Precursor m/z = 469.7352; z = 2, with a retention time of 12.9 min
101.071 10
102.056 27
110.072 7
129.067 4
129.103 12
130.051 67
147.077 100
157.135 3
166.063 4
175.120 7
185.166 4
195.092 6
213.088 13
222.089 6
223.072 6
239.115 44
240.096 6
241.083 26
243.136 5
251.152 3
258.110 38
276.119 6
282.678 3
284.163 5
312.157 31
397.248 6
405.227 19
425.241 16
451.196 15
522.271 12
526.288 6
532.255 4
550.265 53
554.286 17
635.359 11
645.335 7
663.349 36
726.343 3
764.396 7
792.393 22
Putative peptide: THPDVLEQ
Chance of being right: 99%
Modifications: none | Calculated monoisotopic mass: 937.4505 Da | Mass error: +5.7 ppm | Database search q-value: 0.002 | Precursor neutral mass: 937.456 Da | Cleavage: one end was not made by the enzyme | Order not fixed by the main ion series: T1-H2, P3-D4
Peak labels: {"y1": 147.077, "y2": 276.119, "b2": 239.115, "b4": 451.196, "b5": 550.265, "b6": 663.349, "b7": 792.393, "y1-H2O": 129.067, "y1-NH3": 130.051, "y2-H2O": 258.110, "b5-H2O": 532.255, "b6-H2O": 645.335, "a5": 522.271, "a6": 635.359, "a7": 764.396, "int. PD": 213.088, "int. LE": 243.136, "int. PDV": 312.157, "int. PDVL": 425.241, "int. PDVLE": 554.286, "Q immonium": 101.071, "E immonium": 102.056, "H immonium": 110.072}

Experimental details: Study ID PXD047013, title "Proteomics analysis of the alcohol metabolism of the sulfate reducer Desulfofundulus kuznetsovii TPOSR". Biological source: Desulfofundulus sp. TPOSR. Digestion enzyme: trypsin. Recorded with HCD fragmentation (instrument: Orbitrap Exploris 480).